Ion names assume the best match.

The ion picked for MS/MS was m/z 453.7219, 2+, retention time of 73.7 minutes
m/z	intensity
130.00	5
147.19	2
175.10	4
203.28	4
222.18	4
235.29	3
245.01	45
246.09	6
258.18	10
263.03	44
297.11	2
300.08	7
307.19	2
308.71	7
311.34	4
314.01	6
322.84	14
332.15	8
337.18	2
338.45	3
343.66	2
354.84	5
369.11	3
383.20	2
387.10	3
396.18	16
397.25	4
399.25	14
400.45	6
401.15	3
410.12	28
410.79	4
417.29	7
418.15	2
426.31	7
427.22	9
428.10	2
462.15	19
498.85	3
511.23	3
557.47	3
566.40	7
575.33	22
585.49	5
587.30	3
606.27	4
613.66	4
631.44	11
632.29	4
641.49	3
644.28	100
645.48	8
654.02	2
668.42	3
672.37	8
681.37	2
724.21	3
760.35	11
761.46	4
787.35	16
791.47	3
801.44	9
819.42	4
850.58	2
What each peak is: 644.28 is y(6); 245.01 is b(2)-H2O or y(2)-H2O; 263.03 is b(2) or y(2); 462.15 is a(4); 645.48 is y(6) isotope; 587.30 is b(5)
Call: DFNIPGFP
Posterior probability: 95%
Modified residues: none; Molecular formula: C44H59N9O12; Calculated monoisotopic mass: 905.4283 Da; Bonds covered: 2 of 7; From protein: Sulfhydryl oxidase 1 (QSOX1, O00391); Protein's organism: Homo sapiens; Precursor neutral mass: 905.429 Da

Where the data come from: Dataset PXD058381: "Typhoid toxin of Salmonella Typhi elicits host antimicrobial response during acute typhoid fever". Sample source (organism): Homo sapiens. Sample details: material: blood plasma, immunodepleted of 14 abundant proteins. The peptides come from proteins digested with trypsin. Which instrument and fragmentation? LTQ Orbitrap Elite and CID. Fragment masses are of low resolution, good to about 0.5 m/z.